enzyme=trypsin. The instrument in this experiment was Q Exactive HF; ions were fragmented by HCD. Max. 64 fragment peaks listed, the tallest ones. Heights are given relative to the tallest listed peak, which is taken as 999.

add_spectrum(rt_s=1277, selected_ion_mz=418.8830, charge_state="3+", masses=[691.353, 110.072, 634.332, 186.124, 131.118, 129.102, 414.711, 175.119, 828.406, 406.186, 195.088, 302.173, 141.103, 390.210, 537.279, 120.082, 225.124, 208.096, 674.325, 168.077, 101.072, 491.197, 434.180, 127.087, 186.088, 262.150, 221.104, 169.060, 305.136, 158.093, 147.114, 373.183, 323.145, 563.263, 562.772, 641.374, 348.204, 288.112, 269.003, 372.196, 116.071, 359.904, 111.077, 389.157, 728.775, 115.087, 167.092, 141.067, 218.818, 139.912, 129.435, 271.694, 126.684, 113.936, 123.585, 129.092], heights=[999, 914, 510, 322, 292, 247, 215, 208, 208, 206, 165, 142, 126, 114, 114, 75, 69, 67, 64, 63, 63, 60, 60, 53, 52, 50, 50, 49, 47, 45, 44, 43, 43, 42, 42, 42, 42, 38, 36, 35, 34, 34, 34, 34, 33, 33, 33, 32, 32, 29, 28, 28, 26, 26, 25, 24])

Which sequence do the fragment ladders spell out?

The precursor, m/z 418.8830 with charge state 3+, has neutral mass 1253.627 Da.

y ladder, starting at 19.018 for water plus a proton, read from the C-terminus:
y1 175.119: +156.101 = R
y2 262.150: +87.031 = S
y3 390.210: +128.060 = Q
y4 537.279: +147.069 = F
y5 634.332: +97.053 = P
y6 691.353: +57.021 = G
y7 828.406: +137.053 = H
Subtract the last y ion from the whole peptide (MH+): 426.23 = a stretch that the mass alone does not identify

Together the steps give <gap 426.23>HGPFQSR, with each open stretch written as its mass.

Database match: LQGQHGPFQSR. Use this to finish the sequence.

426.23 = LQGQ (calculated 426.223)
Total: 1253.627 Da calculated, 1253.627 Da from the precursor.

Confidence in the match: 99%
Peak identities: y1+ (175.119), y2+ (262.150), y3+ (390.210), y4+ (537.279), y5+ (634.332), y6+ (691.353), y7+ (828.406), y7++ (414.711), y1-NH3+ (158.093), y3-H2O+ (372.196), y3-NH3+ (373.183), y6-NH3+ (674.325), y10-NH3++ (562.772), b2-NH3+ (225.124), internal-HG-CO (167.092), internal-QG (186.088), internal-HG (195.088), internal-GQH (323.145), immonium Q (101.072), immonium H (110.072), immonium F (120.082), immonium H isotope (111.077)